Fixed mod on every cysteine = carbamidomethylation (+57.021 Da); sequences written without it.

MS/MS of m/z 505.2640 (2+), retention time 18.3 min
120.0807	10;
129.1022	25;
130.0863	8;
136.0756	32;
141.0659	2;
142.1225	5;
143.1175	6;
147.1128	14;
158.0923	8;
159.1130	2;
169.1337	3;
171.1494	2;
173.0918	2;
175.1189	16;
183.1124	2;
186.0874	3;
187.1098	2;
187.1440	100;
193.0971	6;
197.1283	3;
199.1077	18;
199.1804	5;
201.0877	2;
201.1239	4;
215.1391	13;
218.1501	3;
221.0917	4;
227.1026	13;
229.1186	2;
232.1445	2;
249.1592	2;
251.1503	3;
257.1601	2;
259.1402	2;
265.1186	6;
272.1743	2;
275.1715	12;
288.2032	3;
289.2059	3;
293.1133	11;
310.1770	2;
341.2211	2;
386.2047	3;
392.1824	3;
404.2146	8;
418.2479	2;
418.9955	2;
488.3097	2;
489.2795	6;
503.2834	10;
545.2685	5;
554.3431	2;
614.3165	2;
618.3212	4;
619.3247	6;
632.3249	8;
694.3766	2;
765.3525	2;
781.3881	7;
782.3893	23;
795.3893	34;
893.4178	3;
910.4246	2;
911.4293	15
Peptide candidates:
1) TIYEVEGAK, very strong
Chemical formula: C45H72N10O16; Theoretical neutral mass: 1008.5128 Da; Share of listed intensity explained: 58%; Bonds covered: 7 of 8; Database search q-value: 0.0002; Observed mass: 1008.513 Da; Residues whose order the peaks leave open: T1-I2
Fragment ions:
  147.1128 y1+
  218.1501 y2+
  275.1715 y3+
  404.2146 y4+
  503.2834 y5+
  632.3249 y6+
  795.3893 y7+
  215.1391 b2+
  129.1022 y1-H2O+
  130.0863 y1-NH3+
  201.1239 y2-NH3+
  257.1601 y3-H2O+
  386.2047 y4-H2O+
  614.3165 y6-H2O+
  197.1283 b2-H2O+
  187.1440 a2+
  229.1186 internal EV
  265.1186 internal YE-CO
  293.1133 internal YE
  392.1824 internal YEV
  136.0756 imm. Y

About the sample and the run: Protein cleavage by trypsin. Fragmentation was carried out by HCD, with Q Exactive HF as the instrument.